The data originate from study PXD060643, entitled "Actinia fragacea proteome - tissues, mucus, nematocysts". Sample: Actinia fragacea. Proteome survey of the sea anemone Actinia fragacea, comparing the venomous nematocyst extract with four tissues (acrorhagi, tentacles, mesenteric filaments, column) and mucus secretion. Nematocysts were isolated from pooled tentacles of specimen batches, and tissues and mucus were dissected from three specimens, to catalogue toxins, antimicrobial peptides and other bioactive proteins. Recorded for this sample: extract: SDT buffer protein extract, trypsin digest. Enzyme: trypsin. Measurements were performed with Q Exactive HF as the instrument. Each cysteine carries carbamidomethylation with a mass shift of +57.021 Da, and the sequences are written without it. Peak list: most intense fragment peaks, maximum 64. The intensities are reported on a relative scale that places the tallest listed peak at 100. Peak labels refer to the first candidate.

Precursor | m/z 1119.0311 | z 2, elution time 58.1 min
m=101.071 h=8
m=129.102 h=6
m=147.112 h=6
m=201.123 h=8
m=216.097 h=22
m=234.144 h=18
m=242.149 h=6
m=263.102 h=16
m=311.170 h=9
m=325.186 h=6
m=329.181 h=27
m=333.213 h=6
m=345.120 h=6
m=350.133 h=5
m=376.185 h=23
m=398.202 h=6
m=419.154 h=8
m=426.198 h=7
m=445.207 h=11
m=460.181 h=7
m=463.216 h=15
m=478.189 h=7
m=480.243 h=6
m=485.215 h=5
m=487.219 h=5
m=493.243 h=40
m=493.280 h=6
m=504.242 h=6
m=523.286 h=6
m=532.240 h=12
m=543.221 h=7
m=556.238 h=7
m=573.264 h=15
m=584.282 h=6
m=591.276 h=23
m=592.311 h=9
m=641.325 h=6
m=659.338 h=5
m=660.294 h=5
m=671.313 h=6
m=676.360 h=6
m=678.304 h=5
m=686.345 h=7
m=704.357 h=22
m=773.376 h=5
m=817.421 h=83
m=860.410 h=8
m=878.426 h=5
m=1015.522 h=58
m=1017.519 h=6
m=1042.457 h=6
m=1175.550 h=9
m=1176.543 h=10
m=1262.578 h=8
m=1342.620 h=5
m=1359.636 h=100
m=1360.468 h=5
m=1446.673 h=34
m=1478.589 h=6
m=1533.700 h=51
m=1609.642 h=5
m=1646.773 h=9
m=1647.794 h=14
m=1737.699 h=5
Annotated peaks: 147.112 [y1+], 234.144 [y2+], 333.213 [y3+], 493.243 [y4+], 592.311 [y5+], 817.421 [y7+], 1015.522 [y9+], 1175.550 [y10+], 1262.578 [y11+], 1359.636 [y12+], 1446.673 [y13+], 1533.700 [y14+], 1646.773 [y15+], 263.102 [b2+], 376.185 [b3+], 463.216 [b4+], 591.276 [b5+], 704.357 [b6+], 878.426 [b8+], 129.102 [y1-H2O+], 1342.620 [y12-NH3+], 671.313 [y12-H2O++], 445.207 [b4-H2O+], 573.264 [b5-H2O+], 686.345 [b6-H2O+], 773.376 [b7-H2O+], 860.410 [b8-H2O+], 676.360 [a6+], 201.123 [internal IS], 216.097 [internal SQ], 242.149 [internal QL], 311.170 [internal ISQ-H2O], 325.186 [internal PQV], 329.181 [internal ISQ], 345.120 [internal PSC], 485.215 [internal PQVC], 523.286 [internal PTPQV], 543.221 [internal PSCPT], 584.282 [internal PQVCV], 101.071 [Q immonium]
Peptide candidates: {"FDISQLSSPSCPTPQVCVSK": "very high"}
Mods: only the fixed ones
Formula: C95H153N25O33S2
Precursor mass error: -1.2 ppm
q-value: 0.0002
Neutral mass: 2236.048 Da
Order not shown by the fragments: F1-D2, P12-T13, P14-Q15